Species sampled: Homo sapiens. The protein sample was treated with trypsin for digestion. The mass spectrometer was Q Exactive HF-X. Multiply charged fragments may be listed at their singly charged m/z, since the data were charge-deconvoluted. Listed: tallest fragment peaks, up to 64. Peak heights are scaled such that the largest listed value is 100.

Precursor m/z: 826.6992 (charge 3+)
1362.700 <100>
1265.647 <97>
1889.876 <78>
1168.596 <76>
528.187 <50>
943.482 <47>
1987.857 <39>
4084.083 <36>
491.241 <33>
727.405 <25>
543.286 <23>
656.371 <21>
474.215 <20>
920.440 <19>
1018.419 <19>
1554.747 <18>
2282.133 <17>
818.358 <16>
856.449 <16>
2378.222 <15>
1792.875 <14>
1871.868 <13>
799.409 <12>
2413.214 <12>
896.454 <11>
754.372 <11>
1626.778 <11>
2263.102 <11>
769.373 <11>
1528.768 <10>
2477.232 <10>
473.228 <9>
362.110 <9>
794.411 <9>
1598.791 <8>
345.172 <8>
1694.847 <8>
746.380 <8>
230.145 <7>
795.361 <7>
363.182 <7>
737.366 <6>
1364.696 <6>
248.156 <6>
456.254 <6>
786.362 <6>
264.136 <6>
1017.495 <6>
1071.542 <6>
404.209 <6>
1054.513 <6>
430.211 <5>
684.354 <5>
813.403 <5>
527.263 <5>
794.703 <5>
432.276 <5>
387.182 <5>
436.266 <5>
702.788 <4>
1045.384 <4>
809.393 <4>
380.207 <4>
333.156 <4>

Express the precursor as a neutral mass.
Neutral mass: 2477.076 Da; formula: (m/z − 1.00728) × 3.

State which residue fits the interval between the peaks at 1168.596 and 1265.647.
Delta = 97.051; match: proline (P) (residue mass 97.053).

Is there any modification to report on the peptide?
Yes, this peptide carries a SILAC label on K2, phosphorylation on S7, phosphorylation on S9 and a heavy SILAC label on R22.

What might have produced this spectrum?
DK[Label:2H(4)]DQPPS[Phospho]PS[Phospho]PPPQSEALSSTSR[Label:13C(6)], very high

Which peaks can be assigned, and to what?
  456.25 y(4)
  543.29 y(5)
  656.37 y(6)
  727.41 y(7)
  856.45 y(8)
  943.48 y(9)
  1071.54 y(10)
  1168.60 y(11)
  1265.65 y(12)
  1362.70 y(13)
  1987.86 y(18)
  248.16 b(2)
  363.18 b(3)
  491.24 b(4)
  1054.51 y(10)-NH3
  1528.77 y(15)-H3PO4
  1889.88 y(18)-H3PO4
  230.15 b(2)-H2O
  345.17 b(3)-H2O
  473.23 b(4)-H2O
  474.22 b(4)-NH3
  754.37 b(7)-H3PO4
  1018.42 b(9)-H3PO4
  362.11 internal PPS[Phospho]

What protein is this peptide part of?
Vacuolar fusion protein MON1 homolog B (MON1B, Q7L1V2), residues 53 to 74.

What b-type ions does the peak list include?
b2, b3 and b4.

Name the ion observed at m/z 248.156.
The peak at m/z 248.156 comes from b(2), that is, the first 2 residues (DK), charge 1+.

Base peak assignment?
The peak at m/z 1362.700 comes from y(13), that is, the last 13 residues (PPPQSEALSSTSR), charge 1+.